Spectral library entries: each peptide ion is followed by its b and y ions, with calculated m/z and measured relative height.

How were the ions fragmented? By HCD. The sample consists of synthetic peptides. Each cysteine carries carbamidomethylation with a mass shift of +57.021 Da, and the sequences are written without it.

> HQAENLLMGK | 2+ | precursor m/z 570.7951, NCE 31
147.113   39 [y1]
204.134   100 [y2]
266.125   75 [b2]
290.627   2 [b5^2]
335.175   78 [y3]
337.162   10 [b3]
347.169   9 [b6^2]
402.718   1 [y7^2]
403.711   5 [b7^2]
448.259   19 [y4]
466.204   6 [b4]
497.742   1 [b9^2]
502.266   5 [y9^2]
561.343   4 [y5]
580.247   34 [b5]
675.386   6 [y6]
693.331   70 [b6]
804.428   8 [y7]
806.416   50 [b7]
875.466   62 [y8]
937.456   14 [b8]
994.477   5 [b9]
1003.524   24 [y9]

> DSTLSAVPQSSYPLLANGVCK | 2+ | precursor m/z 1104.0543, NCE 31
147.113   17 [y1]
304.114   9 [b3]
307.143   9 [y2]
406.212   2 [y3]
417.198   17 [b4]
504.230   1 [b5]
575.267   32 [b6]
577.276   23 [y5]
611.318   5 [y11^2]
648.313   24 [y6]
674.336   20 [b7]
761.397   9 [y7]
767.390   29 [y14^2]
816.924   8 [y15^2]
874.482   7 [y8]
952.501   3 [y18^2]
971.534   24 [y9]
1134.598   7 [y10]
1221.630   9 [y11]
1308.662   7 [y12]
1333.627   2 [b13]
1533.773   100 [y14]
1630.832   3 [b16]
1632.841   9 [y15]
1903.995   1 [y18]

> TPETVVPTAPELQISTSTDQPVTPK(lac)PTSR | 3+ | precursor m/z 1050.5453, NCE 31
175.119   18 [y1]
182.103   1 [y3^2]
199.108   10 [b2]
262.151   14 [y2]
328.150   4 [b3]
379.214   28 [y6^2]
429.198   9 [b4]
429.738   5 [y7^2]
460.251   59 [y4]
527.798   16 [y9^2]
528.266   44 [b5]
591.828   3 [y10^2]
627.335   83 [b6]
660.367   3 [y5]
724.388   10 [b7]
757.420   91 [y6]
793.905   2 [y14^2]
858.468   44 [y7]
896.472   32 [b9]
957.536   6 [y8]
1054.589   100 [y9]
1122.568   10 [b11]
1127.582   8 [y20^2]
1182.648   9 [y10]
1235.652   1 [b12]
1297.675   12 [y11]
1311.685   7 [y24^2]
1345.692   3 [b25^2]
1363.710   4 [b13]
1398.722   9 [y12]
1476.794   14 [b14]
1485.754   3 [y13]
1563.826   2 [b15]
1586.802   1 [y14]
1664.874   1 [b16]
1673.834   3 [y15]
1751.906   1 [b17]
1852.954   1 [b18]
1914.977   1 [y17]

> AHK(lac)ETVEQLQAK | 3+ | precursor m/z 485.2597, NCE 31
147.113   100 [y1]
209.103   77 [b2]
218.150   57 [y2]
230.150   3 [y4^2]
269.635   1 [b4^2]
320.158   38 [b5^2]
346.208   15 [y3]
369.693   2 [b6^2]
408.235   6 [y7^2]
409.219   48 [b3]
434.214   18 [b7^2]
459.293   48 [y4]
498.243   16 [b8^2]
538.262   52 [b4]
587.351   39 [y5]
618.815   3 [b10^2]
639.310   55 [b5]
716.394   94 [y6]
738.378   37 [b6]
815.462   2 [y7]
916.510   1 [y8]
995.479   2 [b8]

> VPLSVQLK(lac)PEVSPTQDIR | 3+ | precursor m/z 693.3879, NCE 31
175.119   56 [y1]
197.128   19 [b2]
266.148   17 [y4^2]
288.203   65 [y2]
310.213   5 [b3]
365.198   24 [y6^2]
397.245   17 [b4]
403.230   26 [y3]
408.714   15 [y7^2]
469.289   21 [b8^2]
496.313   19 [b5]
531.289   12 [y4]
571.296   44 [y10^2]
582.337   6 [b10^2]
624.372   16 [b6]
729.389   75 [y6]
737.456   47 [b7]
774.438   1 [b14^2]
791.925   2 [y13^2]
816.421   91 [y7]
915.489   52 [y8]
937.572   39 [b8]
1044.532   15 [y9]
1141.585   100 [y10]
1163.667   5 [b10]
1262.735   2 [b11]
1341.701   1 [y11]